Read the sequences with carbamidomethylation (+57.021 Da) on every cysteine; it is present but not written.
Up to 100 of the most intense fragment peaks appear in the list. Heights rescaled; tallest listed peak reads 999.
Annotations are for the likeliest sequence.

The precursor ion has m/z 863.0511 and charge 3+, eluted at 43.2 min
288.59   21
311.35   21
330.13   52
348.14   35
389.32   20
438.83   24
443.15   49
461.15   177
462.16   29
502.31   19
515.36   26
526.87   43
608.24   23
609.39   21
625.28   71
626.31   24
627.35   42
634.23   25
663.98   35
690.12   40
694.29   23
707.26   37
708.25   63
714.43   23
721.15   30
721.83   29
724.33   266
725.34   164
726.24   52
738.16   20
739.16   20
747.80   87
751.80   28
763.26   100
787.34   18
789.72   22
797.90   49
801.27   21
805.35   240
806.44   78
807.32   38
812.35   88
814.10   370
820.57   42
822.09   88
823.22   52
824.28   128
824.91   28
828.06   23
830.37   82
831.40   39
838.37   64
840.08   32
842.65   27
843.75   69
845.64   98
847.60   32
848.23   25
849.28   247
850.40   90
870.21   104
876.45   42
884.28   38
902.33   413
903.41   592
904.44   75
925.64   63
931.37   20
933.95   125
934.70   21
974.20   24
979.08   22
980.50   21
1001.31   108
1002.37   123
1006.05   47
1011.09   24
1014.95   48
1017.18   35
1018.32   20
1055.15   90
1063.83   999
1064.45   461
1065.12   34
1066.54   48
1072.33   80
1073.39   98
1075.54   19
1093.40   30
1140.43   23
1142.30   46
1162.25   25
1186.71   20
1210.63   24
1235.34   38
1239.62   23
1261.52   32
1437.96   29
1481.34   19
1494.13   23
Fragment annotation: 763.26 (y7) | 876.45 (y8) | 1072.33 (y10) | 747.80 (y14(2+)) | 870.21 (y16(2+)) | 933.95 (y17(2+)) | 1063.83 (y19(2+)) | 348.14 (b3) | 461.15 (b4) | 721.15 (b6) | 849.28 (b7) | 1093.40 (b9) | 1261.52 (b11) | 812.35 (y15-H2O(2+)) | 330.13 (b3-H2O) | 443.15 (b4-H2O) | 830.37 (prec-H3PO4(3+)) | 462.16 (b4 M+1) | 850.40 (b7 M+1)
Match: VM(+15.99)TIPYQPM(+15.99)PASS(+79.97)PVICAGGQDR (leaning, 75%); alternatively VM(+15.99)TIPYQPM(+15.99)PAS(+79.97)SPVICAGGQDR (doubtful, 20%)
The fragments leave the site open.
Species: Mus musculus; Measured neutral mass: 2586.131 Da

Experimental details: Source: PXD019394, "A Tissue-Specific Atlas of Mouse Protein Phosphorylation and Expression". Derived from Mus musculus. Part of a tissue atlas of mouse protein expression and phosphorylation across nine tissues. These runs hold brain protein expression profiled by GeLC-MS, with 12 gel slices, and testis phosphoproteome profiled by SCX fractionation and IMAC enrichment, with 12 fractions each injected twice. Recorded for this sample: run type: fraction series; material: testis; extract: phosphopeptides, SCX-IMAC enrichment; fraction: 3. Peptides were produced with trypsin as the protease. For these measurements the instrument was LTQ Orbitrap and fragmentation was done by CID. MS2 resolution: low (0.5 m/z tolerance).